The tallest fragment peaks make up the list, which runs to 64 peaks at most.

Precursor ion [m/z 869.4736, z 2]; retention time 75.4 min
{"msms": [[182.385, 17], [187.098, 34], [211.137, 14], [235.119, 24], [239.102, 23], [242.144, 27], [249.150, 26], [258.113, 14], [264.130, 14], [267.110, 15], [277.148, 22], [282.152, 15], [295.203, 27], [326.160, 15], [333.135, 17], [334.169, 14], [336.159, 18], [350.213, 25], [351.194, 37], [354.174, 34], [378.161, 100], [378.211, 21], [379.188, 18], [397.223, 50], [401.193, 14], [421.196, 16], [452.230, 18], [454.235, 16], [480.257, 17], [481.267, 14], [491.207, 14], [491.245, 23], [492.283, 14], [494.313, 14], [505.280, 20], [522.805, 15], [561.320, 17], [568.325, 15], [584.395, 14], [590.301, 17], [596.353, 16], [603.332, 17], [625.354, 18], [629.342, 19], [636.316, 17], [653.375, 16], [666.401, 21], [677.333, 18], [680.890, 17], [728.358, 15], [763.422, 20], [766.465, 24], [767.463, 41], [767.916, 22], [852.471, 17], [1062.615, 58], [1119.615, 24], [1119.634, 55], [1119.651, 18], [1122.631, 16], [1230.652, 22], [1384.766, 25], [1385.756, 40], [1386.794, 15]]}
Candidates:
1) DVYLQGPIWAKIPHT [near certain]
Calculated monoisotopic mass: 1736.9250 Da; Error: +4.4 ppm; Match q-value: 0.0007; Measured neutral mass: 1736.933 Da; Residues the ladder does not order: D1-Y3, P7-I8, A10-I12, P13-T15
Peak identities:
354.17	y3
378.16	b3
397.22	internal PIW
491.25	b4
522.81	y9-H2O²⁺
596.35	internal PIWAK
666.40	y6
680.89	y12²⁺
852.47	y7
1062.62	y9
1119.63	y10
1230.65	y11-NH3
1384.77	b12

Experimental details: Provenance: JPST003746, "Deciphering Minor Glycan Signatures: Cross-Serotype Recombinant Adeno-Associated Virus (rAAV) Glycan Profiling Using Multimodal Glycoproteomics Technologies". Sample details: organism: adeno-associated virus (recombinant vector); material: purified recombinant AAV vector preparation. Digestion: Asp-N. For these measurements the instrument was timsTOF fleX MALDI-2.